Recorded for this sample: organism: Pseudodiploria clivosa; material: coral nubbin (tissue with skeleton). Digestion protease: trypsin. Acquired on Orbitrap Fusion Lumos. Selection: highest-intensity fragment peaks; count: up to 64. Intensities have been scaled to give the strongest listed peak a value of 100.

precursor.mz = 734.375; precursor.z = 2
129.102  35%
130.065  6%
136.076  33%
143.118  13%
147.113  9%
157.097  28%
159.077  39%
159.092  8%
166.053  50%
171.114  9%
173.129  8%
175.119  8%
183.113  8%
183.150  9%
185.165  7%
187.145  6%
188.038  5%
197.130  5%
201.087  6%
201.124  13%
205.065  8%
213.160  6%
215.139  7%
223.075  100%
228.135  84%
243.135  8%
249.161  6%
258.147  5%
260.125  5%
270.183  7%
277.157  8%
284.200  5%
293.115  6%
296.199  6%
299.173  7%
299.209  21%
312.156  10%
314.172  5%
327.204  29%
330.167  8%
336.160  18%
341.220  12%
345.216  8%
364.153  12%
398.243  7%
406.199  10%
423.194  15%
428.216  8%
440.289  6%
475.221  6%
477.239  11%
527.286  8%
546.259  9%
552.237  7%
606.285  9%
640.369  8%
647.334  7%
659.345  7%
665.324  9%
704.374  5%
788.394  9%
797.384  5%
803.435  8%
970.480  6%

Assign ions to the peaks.
y1 166.053 | y2 223.075 | y3 336.160 | y4 423.194 | y5 552.237 | y6 665.324 | b2 157.097 | b3 228.135 | b4 327.204 | b5 440.289 | b7 640.369 | b8 803.435 | y2-CH4SO 159.077 | y2-H2O 205.065 | a2 129.102 | a4 299.209 | int VA-CO 143.118 | int VA 171.114 | int SL-CO 173.129 | int SL-H2O 183.113 | int VI-CO 185.165 | int AE 201.087 | int SL 201.124 | int VI 213.160 | int LE-CO 215.139 | int LE 243.135 | int YL-CO 249.161 | int SLG 258.147 | int VAV 270.183 | int YL 277.157 | int AVI 284.200 | int EY 293.115 | int LES-H2O 312.156 | int IAE 314.172 | int LES 330.167 | int AEY 364.153 | int EYL 406.199 | int IAEY 477.239 | imm. Y 136.076

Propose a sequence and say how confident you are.
1. GVAVIAEYLESLGM[Oxidation] [confident, 99%]

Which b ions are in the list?
b2, b3, b4, b5, b7 and b8.